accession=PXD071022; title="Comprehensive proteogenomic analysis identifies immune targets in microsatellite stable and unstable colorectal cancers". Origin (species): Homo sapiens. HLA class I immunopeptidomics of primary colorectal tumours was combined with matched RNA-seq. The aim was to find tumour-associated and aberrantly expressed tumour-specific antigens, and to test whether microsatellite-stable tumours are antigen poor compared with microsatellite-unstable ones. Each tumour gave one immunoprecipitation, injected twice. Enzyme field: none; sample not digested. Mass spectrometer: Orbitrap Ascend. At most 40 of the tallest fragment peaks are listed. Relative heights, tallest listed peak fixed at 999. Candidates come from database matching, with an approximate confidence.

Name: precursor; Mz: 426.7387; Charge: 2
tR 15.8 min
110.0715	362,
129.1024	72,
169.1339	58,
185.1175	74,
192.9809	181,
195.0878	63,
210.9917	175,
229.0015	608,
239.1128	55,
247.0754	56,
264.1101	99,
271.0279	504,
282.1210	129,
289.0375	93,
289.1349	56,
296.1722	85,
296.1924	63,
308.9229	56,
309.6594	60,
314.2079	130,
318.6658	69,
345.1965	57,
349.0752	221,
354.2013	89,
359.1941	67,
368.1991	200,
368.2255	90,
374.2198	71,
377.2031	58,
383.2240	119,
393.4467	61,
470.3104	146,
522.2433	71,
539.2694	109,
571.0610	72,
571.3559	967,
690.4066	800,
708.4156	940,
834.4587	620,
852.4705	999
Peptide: SGHTRPVV (confidence 99%)
Precursor mass error: +1.8 ppm | Matched intensity: 62% | From protein: Serine-threonine kinase receptor-associated protein (STRAP, Q9Y3F4) | Location: 11-18 | Precursor neutral mass: 851.463 Da
Ion assignments:
110.0715	362 H immonium,
129.1024	72 n/a,
169.1339	58 n/a,
185.1175	74 n/a,
192.9809	181 n/a,
195.0878	63 internal-GH,
210.9917	175 n/a,
229.0015	608 n/a,
239.1128	55 internal-HT,
247.0754	56 n/a,
264.1101	99 b3-H2O,
271.0279	504 n/a,
282.1210	129 b3,
289.0375	93 n/a,
289.1349	56 n/a,
296.1722	85 n/a,
296.1924	63 n/a,
308.9229	56 n/a,
309.6594	60 b6-H2O^2,
314.2079	130 y3,
318.6658	69 b6^2,
345.1965	57 n/a,
349.0752	221 n/a,
354.2013	89 n/a,
359.1941	67 b7-H2O^2,
368.1991	200 b7^2,
368.2255	90 n/a,
374.2198	71 y7-H2O^2,
377.2031	58 n/a,
383.2240	119 y7^2,
393.4467	61 n/a,
470.3104	146 y4,
522.2433	71 b5-NH3,
539.2694	109 b5,
571.0610	72 n/a,
571.3559	967 y5,
690.4066	800 y6-H2O,
708.4156	940 y6,
834.4587	620 n/a,
852.4705	999 precursor